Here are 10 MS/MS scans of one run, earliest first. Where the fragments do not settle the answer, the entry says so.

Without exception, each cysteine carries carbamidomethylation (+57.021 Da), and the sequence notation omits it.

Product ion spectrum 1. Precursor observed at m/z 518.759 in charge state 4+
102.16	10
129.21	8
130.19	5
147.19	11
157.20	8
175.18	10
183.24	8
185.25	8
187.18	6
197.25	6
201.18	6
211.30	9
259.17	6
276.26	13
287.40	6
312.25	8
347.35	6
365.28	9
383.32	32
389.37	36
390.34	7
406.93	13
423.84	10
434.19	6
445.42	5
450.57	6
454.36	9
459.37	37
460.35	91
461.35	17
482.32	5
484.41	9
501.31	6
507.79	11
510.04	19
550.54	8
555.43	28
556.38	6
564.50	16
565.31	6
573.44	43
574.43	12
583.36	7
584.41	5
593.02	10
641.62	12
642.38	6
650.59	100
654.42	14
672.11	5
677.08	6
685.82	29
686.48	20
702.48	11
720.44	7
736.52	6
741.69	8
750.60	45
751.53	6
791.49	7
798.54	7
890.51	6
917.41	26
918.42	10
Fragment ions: y1 = 175.18, y2 = 276.26, y3 = 389.37, y4 = 460.35, y5 = 573.44, y5²⁺ = 287.40, y6 = 702.48, b5 = 565.31, b8²⁺ = 423.84, b9 = 917.41, b9²⁺ = 459.37, b10²⁺ = 507.79, b11²⁺ = 564.50, b12²⁺ = 593.02, b13²⁺ = 650.59, b14²⁺ = 685.82, b15²⁺ = 750.60, y2-NH3 = 259.17, y1-H2O or b3²⁺ = 157.20, y5-H2O or b11-H2O²⁺ = 555.43, y3 iso1 = 390.34, y4 iso1 = 461.35, y5 iso1 = 574.43, b9 iso1 = 918.42
Possible identities:
#1 (+26.02)-QGTHDSHGAPLGDAEIALTR (80%)

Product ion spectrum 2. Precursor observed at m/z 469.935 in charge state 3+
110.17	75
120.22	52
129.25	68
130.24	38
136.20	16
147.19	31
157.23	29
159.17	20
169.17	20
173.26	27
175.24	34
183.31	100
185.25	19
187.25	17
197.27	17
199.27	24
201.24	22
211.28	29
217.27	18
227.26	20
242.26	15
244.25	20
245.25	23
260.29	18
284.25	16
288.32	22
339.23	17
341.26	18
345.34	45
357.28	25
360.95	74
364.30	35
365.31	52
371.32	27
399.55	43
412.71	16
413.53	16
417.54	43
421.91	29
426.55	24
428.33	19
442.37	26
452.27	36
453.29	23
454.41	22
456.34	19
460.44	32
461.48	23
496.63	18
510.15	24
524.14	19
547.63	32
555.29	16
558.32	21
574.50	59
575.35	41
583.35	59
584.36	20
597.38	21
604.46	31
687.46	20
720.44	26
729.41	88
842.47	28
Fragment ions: y1 = 147.19, y2 = 260.29, y5 = 687.46, y6²⁺ = 412.71, b2 = 244.25, b3 = 341.26, b5 = 583.35, b6 = 720.44, b6²⁺ = 360.95, b7²⁺ = 417.54, y2-H2O = 242.26, y3-NH3 = 371.32, a1 or y1-H2O = 129.25, y4 or b9²⁺ = 574.50, immonium H = 110.17, immonium W = 159.17, b5 iso1 = 584.36
Possible identities:
#1 RSPLEHLWQLK via the M+1 peak (99%)
PTMs: none
Share of listed intensity explained: 31%
Order not fixed by the main ion series: R1-S2, L4-E5, W8-Q9

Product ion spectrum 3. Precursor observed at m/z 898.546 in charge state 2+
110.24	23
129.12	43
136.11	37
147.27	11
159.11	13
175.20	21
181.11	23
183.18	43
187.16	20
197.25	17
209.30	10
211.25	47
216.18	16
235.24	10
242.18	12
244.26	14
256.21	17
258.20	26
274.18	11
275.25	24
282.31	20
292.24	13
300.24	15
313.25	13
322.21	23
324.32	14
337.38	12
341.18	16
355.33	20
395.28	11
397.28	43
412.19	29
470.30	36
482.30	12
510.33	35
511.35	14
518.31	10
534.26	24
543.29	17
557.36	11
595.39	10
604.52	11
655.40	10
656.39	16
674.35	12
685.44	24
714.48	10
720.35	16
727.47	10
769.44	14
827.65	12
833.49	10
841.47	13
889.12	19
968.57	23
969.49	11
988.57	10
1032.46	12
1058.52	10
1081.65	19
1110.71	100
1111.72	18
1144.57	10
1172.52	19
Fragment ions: y1 = 175.20, y6 = 714.48, y7 = 827.65, y10 = 1110.71, b2 = 242.18, b3 = 355.33, b4 = 470.30, b5 = 557.36, b6 = 685.44, b9 = 968.57, b10 = 1081.65, precursor-H2O²⁺ = 889.12, b9 iso1 = 969.49, y10 iso1 = 1111.72
Possible identities:
#1 KILDSKPSVLALNIQR via the M+1 peak (99%)
PTMs: none
Share of listed intensity explained: 27%
Order not fixed by the main ion series: K1-I2, P7-V9, A11-Q15

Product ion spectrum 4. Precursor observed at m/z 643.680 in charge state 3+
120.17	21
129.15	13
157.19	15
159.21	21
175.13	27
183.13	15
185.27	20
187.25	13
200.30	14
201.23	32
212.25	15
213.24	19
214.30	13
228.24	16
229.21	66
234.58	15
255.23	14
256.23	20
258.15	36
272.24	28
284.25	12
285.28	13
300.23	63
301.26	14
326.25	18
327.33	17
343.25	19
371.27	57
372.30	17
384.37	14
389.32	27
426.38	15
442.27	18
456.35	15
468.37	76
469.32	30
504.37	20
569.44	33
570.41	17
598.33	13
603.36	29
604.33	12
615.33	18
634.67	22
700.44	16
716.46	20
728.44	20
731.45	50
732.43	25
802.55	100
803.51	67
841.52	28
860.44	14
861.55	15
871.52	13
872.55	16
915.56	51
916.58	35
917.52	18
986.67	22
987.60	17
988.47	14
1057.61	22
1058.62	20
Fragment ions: y1 = 175.13, y2 = 272.24, y3 = 371.27, y4 = 468.37, y5 = 569.44, y5²⁺ = 285.28, y6 = 716.46, y8 = 917.52, b6 = 615.33, b7 = 728.44, b8 = 841.52, y1-H2O = 157.19, y2-NH3 = 255.23, a7 = 700.44, immonium F = 120.17, y4 iso1 = 469.32, y5 iso1 = 570.41
Possible identities:
#1 DKAGNEIIVASNFTPVPR via the M+1 peak (98%)
PTMs: none
Share of listed intensity explained: 28%
Order not fixed by the main ion series: D1-E6, V9-A10, S11-N12

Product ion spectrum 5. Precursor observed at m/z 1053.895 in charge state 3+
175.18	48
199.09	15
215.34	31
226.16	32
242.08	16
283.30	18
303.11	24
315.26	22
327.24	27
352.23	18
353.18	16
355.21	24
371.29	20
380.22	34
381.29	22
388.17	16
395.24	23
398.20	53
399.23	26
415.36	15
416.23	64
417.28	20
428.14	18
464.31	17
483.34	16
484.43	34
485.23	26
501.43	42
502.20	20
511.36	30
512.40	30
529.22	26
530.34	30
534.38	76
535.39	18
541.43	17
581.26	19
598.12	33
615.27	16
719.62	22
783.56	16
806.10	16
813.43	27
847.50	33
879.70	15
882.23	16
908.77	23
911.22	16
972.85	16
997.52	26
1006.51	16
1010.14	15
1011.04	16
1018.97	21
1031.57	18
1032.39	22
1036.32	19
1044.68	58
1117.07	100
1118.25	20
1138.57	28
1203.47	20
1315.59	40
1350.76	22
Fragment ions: y1 = 175.18, y4 = 534.38, y7 = 847.50, y9 = 1138.57, y11 = 1350.76, y18²⁺ = 1018.97, y20²⁺ = 1117.07, y24²⁺ = 1315.59, b4 = 416.23, b5 = 529.22, b20²⁺ = 1011.04, b4-H2O = 398.20, b5-H2O = 511.36, b10-NH3 = 1006.51, b4 iso1 = 417.28, y4 iso1 = 535.39
Possible identities:
#1 LTSNLPQTAPVSENANAVVIQYQGKPYVR via the M+2 peak (35%)
#2 LTSNLPQTAPVSEN(+0.98)ANAVVIQYQGKPYVR via the M+1 peak (30%)
#3 LTSNLPQTAPVSENAN(+0.98)AVVIQYQGKPYVR via the M+1 peak (25%)
The 1 Da shift has two readings: isotope or deamidation.

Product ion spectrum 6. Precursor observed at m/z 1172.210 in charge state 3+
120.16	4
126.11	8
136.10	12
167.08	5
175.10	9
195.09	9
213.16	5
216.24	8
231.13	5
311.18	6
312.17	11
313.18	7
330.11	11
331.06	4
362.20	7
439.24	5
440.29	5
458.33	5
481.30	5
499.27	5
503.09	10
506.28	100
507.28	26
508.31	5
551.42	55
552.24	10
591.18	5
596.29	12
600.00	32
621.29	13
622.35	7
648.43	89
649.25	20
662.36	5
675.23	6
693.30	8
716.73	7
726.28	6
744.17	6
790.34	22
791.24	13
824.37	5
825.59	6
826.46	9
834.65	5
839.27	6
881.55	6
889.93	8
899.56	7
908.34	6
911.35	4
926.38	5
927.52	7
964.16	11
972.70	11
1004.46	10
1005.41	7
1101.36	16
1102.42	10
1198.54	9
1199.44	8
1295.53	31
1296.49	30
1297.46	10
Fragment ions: y1 = 175.10, y4 = 506.28, y5 = 621.29, y5²⁺ = 311.18, y9 = 1004.46, y10²⁺ = 551.42, y11 = 1198.54, y11²⁺ = 600.00, y12 = 1295.53, y12²⁺ = 648.43, b2 = 231.13, b3 = 330.11, b4 = 458.33, b7 = 839.27, b8 = 926.38, b17²⁺ = 972.70, b2-H2O = 213.16, b3-H2O = 312.17, b4-H2O = 440.29, b8-H2O = 908.34, b16-H2O²⁺ = 889.93, y10 or b19-H2O²⁺ = 1101.36, immonium F = 120.16, immonium Y = 136.10, y4 iso1 = 507.28, y5 iso1 = 622.35, y11 iso1 = 1199.44, y12 iso1 = 1296.49
Possible identities:
#1 ETVQPFHSPEESVNSQFYLPPPPGNDDPAYR (99%)
PTMs: none
Share of listed intensity explained: 65%
Order not fixed by the main ion series: E1-T2, P5-H7, P9-F17, Y18-L19, P23-D26, P28-Y30

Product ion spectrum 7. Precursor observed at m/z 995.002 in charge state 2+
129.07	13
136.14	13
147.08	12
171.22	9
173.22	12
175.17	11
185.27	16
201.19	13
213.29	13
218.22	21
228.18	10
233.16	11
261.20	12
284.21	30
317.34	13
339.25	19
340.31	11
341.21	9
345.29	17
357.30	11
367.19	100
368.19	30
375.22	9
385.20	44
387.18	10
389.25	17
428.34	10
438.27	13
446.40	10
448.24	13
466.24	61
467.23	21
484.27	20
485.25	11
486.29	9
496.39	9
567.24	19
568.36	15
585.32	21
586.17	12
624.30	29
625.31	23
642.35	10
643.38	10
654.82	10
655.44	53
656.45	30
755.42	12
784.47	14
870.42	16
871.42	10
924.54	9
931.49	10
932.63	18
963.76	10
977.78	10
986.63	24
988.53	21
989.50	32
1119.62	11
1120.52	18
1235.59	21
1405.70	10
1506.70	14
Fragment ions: y1 = 147.08, y2 = 218.22, y3 = 317.34, y6 = 655.44, y7 = 784.47, y8 = 931.49, y9 = 988.53, y10 = 1119.62, b3 = 284.21, b4 = 385.20, b5 = 484.27, b6 = 585.32, b7 = 642.35, b8 = 755.42, b9 = 870.42, y1-H2O = 129.07, y2-NH3 = 201.19, y4-NH3 = 428.34, b4-H2O = 367.19, b5-H2O = 466.24, b6-H2O = 567.24, b7-H2O = 624.30, a4 = 357.30, b4-H2O iso1 = 368.19, b5-H2O iso1 = 467.23, b9 iso1 = 871.42
Possible identities:
#1 (+26.02)-EGATVTGLDMGFEPLQVAK (90%)
PTMs: an acetaldehyde adduct on the N-terminus
Share of listed intensity explained: 54%
Order not fixed by the main ion series: E1-A3, P14-Q16

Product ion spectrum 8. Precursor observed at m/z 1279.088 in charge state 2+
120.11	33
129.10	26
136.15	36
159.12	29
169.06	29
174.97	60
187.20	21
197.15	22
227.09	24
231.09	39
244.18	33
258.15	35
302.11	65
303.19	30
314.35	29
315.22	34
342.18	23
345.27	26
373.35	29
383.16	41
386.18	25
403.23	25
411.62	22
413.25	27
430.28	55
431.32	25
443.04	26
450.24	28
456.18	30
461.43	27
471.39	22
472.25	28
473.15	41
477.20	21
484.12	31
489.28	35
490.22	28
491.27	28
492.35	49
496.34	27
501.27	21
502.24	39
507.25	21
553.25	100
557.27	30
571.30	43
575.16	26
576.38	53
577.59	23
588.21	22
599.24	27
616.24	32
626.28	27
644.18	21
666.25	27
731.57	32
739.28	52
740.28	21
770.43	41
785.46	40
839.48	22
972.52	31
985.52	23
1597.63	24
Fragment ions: y1 = 174.97, y2 = 303.19, y3 = 489.28, y4 = 576.38, y5 = 739.28, y7 = 985.52, b2 = 231.09, b3 = 302.11, b4 = 430.28, b5 = 616.24, y3-NH3 = 472.25, b4-NH3 = 413.25, b5-NH3 = 599.24, a5 = 588.21, immonium F = 120.11, immonium Y = 136.15, immonium W = 159.12, y5 iso1 = 740.28
Possible identities:
#1 DDAQWADGTPVTAQDFVYSWQR via the M+1 peak (85%)
PTMs: none
Share of listed intensity explained: 32%
Order not fixed by the main ion series: A6-D15, F16-V17

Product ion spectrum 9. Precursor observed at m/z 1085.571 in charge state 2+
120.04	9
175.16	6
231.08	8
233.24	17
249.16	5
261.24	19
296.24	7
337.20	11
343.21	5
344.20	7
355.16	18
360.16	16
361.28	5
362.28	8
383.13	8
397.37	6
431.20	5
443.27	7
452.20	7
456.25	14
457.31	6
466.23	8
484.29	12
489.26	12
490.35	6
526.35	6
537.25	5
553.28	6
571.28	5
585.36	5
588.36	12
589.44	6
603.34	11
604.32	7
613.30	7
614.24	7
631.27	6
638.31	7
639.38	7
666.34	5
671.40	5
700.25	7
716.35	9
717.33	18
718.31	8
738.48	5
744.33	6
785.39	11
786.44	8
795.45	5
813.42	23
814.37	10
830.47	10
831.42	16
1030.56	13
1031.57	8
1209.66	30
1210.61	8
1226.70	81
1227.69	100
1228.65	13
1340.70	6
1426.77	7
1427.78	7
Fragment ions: y1 = 175.16, y3 = 360.16, y4 = 489.26, y6 = 717.33, y7 = 830.47, y9 = 1030.56, y11 = 1226.70, y13 = 1426.77, b2 = 261.24, b3 = 362.28, b7 = 744.33, b8 = 831.42, b13 = 1340.70, y3-NH3 = 343.21, y11-NH3 = 1209.66, b3-H2O = 344.20, a2 = 233.24, a7 = 716.35, y5 or b5 = 588.36, b8-H2O or y7-NH3 = 813.42, immonium F = 120.04, y3 iso1 = 361.28, y6 iso1 = 718.31, y9 iso1 = 1031.57, y11-NH3 iso1 = 1210.61, y13 iso1 = 1427.78
Possible identities:
#1 IFTED(-18.01)GVSIPVTVIEVEANR (45%)
#2 IFTE(-18.01)DGVSIPVTVIEVEANR (30%)
#3 IFT(-18.01)EDGVSIPVTVIEVEANR (10%)
Localization is not certain.

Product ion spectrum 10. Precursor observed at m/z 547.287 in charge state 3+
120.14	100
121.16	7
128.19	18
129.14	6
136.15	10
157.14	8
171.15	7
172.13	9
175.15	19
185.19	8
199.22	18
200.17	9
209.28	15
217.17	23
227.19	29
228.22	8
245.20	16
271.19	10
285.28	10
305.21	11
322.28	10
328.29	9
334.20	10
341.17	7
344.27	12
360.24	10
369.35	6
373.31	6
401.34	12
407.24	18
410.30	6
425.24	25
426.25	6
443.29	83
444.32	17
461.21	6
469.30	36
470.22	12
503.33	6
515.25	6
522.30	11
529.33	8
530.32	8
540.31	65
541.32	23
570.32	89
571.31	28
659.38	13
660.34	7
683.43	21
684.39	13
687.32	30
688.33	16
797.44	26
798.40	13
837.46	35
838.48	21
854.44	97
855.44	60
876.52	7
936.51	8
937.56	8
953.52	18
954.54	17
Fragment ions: y1 = 175.15, y2 = 322.28, y3 = 469.30, y4 = 570.32, y5 = 683.43, y6 = 797.44, y7 = 854.44, y8 = 953.52, b2 = 227.19, b3 = 328.29, b4 = 443.29, b5 = 540.31, b6 = 687.32, y1-H2O = 157.14, y2-NH3 = 305.21, y7-NH3 = 837.46, y8-NH3 = 936.51, b4-H2O = 425.24, b5-H2O = 522.30, a1 = 128.19, a2 = 199.22, a6 = 659.38, immonium F = 120.14, b4-H2O iso1 = 426.25, b4 iso1 = 444.32, y3 iso1 = 470.22, b5 iso1 = 541.32, y4 iso1 = 571.31, b6 iso1 = 688.33, y6 iso1 = 798.40, y7-NH3 iso1 = 838.48, y7 iso1 = 855.44
Possible identities:
#1 (+42.01)-IATDPFVGNLTFFR (90%)
PTMs: acetylation on the N-terminus
Share of listed intensity explained: 76%
Order not fixed by the main ion series: I1-A2

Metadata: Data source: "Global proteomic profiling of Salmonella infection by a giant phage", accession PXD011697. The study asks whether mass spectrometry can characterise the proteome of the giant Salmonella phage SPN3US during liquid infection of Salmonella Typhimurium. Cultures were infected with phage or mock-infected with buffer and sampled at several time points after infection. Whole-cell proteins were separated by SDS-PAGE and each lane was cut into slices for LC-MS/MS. Recorded for this sample: organism: Salmonella enterica serovar Typhimurium; material: cells; medium: M9CA medium with glucose. Digestion was done with trypsin. Instrument | Orbitrap Fusion Lumos. Fragment masses are of low resolution, good to about 0.5 m/z.